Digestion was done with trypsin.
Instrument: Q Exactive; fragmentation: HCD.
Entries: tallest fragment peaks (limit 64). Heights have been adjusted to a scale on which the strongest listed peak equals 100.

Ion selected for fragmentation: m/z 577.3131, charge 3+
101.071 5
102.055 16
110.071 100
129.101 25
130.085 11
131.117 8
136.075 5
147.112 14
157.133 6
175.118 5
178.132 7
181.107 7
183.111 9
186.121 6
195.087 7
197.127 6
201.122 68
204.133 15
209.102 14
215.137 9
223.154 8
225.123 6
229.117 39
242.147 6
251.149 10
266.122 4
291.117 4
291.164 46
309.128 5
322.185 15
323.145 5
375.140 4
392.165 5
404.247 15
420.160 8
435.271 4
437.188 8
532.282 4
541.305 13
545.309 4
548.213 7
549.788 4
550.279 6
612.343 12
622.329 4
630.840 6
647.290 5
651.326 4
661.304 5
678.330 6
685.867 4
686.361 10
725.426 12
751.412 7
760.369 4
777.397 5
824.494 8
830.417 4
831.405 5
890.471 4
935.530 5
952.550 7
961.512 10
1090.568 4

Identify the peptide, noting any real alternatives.
VELQNGHQVLAHISGK
Reliability: 0.99

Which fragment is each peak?
147.11 y(1)+, 204.13 y(2)+, 291.16 y(3)+, 404.25 y(4)+, 541.31 y(5)+, 612.34 y(6)+, 725.43 y(7)+, 824.49 y(8)+, 952.55 y(9)+, 545.31 y(10)++, 630.84 y(12)++, 751.41 y(14)++, 229.12 b(2)+, 129.10 y(1)-H2O+, 130.09 y(1)-NH3+, 186.12 y(2)-H2O+, 935.53 y(9)-NH3+, 622.33 y(12)-NH3++, 685.87 y(13)-H2O++, 686.36 y(13)-NH3++, 760.37 b(7)-H2O+, 201.12 a(2)+, 181.11 int. AH-CO, 195.09 int. GH, 209.10 int. AH, 223.15 int. HI-CO, 242.15 int. LQ, 251.15 int. HI, 266.12 int. HQ, 309.13 int. NGH, 322.19 int. LAH, 323.15 int. GHQ, 435.27 int. LAHI, 437.19 int. QNGH, 101.07 Q immonium, 102.06 E immonium, 110.07 H immonium

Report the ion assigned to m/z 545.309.
The peak at m/z 545.309 is the ion y(10)++, which here means the last 10 residues (HQVLAHISGK), charge 2+.

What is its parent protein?
Translation initiation factor IF-1 (infA, P60515), residues 25 to 40.